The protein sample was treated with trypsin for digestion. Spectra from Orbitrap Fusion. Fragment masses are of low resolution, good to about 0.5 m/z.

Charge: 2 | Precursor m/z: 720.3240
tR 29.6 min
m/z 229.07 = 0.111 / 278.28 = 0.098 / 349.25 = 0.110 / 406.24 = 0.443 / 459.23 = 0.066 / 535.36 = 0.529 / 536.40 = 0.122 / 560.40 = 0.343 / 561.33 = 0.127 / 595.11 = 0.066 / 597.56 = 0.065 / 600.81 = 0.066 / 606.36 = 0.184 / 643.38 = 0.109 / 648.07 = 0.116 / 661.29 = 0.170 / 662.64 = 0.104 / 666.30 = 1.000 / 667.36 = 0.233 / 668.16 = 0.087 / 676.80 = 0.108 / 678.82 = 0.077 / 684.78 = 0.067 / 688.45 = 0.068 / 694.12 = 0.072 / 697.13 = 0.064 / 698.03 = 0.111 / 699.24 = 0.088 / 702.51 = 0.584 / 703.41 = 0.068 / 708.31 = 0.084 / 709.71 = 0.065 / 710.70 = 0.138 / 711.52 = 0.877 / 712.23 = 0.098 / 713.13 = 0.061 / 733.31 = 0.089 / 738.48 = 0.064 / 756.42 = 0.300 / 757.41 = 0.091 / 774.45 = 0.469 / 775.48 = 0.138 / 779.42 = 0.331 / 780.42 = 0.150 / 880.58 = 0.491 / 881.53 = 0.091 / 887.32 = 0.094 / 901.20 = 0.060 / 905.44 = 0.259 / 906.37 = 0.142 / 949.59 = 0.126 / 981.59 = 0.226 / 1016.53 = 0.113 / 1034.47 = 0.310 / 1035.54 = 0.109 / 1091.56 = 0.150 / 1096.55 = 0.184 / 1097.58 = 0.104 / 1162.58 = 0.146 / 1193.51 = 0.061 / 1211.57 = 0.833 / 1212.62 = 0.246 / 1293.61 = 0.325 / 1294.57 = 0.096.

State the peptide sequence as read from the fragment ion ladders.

For precursor m/z 720.3240 and charge 2+: neutral mass 1438.633 Da.

y series from the C-terminal end, starting value H2O + H+ (19.018):
y2 278.28: +259.26 = a gap consistent with C(+57.02) + V, or K/Q + M
y3 349.25: +70.97 = A
y4 406.24: +56.99 = G
y5 535.36: +129.12 = E
y6 666.30: +130.94 = M
y7 779.42: +113.12 = L/I
y8 880.58: +101.16 = T
y9 981.59: +101.01 = T
y10 1096.55: +114.96 = D
y11 1211.57: +115.02 = D
Taking the last y ion from MH+ leaves 228.07 = a gap consistent with D + L/I, or E + V, or M + P, or N + N

With a proton (1.007) as the starting point, the b ladder from the N-terminus reads:
b2 229.07: +228.06 = a gap consistent with D + L/I, or E + V, or M + P, or N + N
b4 459.23: +230.16 = a gap consistent with D + D, or E + T, or M + V
b5 560.40: +101.17 = T
b6 661.29: +100.89 = T
b7 774.45: +113.16 = L/I
b8 905.44: +130.99 = M
b9 1034.47: +129.03 = E
b10 1091.56: +57.09 = G
b11 1162.58: +71.02 = A
b12 1293.61: +131.03 = M
From the end of the b ladder to the whole peptide (MH+, less water): 128.02 = K/Q

Combined: {228.06}DDTTLMEGAM(K/Q). These steps give only the mass of each gap. Each L may be isoleucine.

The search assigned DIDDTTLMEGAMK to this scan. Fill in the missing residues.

- DI: calculated 228.111, observed 228.06
Total: 1438.632 Da calculated, 1438.633 Da from the precursor.

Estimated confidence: confident
Fragment matches:
| m/z | ion |
|---|---|
| 278.28 | y2 +MK |
| 349.25 | y3 +A |
| 406.24 | y4 +G |
| 535.36 | y5 +E |
| 666.30 | y6 +M |
| 779.42 | y7 +L |
| 880.58 | y8 +T |
| 981.59 | y9 +T |
| 1096.55 | y10 +D |
| 1211.57 | y11 +D |
| 606.36 | y11(2+) |
| 229.07 | b2 +DI |
| 459.23 | b4 +DD |
| 560.40 | b5 +T |
| 661.29 | b6 +T |
| 774.45 | b7 +L |
| 905.44 | b8 +M |
| 1034.47 | b9 +E |
| 1091.56 | b10 +G |
| 1162.58 | b11 +A |
| 1293.61 | b12 +M |
| 1193.51 | y11-H2O |
| 597.56 | y11-H2O(2+) |
| 643.38 | b6-H2O |
| 756.42 | b7-H2O |
| 1016.53 | b9-H2O |
| 711.52 | precursor-H2O(2+) |
| 536.40 | y5 iso1 |
| 561.33 | b5 iso1 |
| 667.36 | y6 iso1 |
| 757.41 | b7-H2O iso1 |
| 775.48 | b7 iso1 |
| 780.42 | y7 iso1 |
| 881.53 | y8 iso1 |
| 906.37 | b8 iso1 |
| 1035.54 | b9 iso1 |
| 1097.58 | y10 iso1 |
| 1212.62 | y11 iso1 |
| 1294.57 | b12 iso1 |